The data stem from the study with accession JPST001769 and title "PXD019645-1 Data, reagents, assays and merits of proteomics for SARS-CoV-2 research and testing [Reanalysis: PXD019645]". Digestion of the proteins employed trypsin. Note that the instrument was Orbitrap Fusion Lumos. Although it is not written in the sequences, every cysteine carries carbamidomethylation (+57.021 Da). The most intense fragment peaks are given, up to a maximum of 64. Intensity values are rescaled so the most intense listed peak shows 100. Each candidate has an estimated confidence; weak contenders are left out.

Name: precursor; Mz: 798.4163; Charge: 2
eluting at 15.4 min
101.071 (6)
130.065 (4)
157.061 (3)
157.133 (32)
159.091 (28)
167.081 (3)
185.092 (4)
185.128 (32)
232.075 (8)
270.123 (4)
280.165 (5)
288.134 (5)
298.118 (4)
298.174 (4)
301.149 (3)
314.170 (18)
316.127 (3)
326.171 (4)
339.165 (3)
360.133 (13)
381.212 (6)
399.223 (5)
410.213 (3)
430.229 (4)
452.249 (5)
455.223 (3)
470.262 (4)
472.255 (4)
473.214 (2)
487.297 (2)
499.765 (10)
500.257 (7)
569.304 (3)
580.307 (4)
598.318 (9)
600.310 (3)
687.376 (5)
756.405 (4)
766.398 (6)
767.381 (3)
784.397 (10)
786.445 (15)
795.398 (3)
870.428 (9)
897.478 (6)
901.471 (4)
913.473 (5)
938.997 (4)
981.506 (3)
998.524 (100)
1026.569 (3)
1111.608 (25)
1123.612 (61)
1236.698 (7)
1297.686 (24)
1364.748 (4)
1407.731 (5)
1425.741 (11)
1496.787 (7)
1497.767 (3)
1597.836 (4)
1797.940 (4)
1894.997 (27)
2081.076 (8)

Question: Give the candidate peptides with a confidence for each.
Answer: ACQLPLFSYIVER
Confidence: 99%
Alternatives: -

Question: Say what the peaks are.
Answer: Q immonium = 101.07 | b2 = 232.08 | b3 = 360.13 | b4 = 473.21 | y6 = 766.40 | y7 = 913.47 | y8 = 1026.57 | y9 = 1123.61 | y10 = 1236.70 | y11 = 1364.75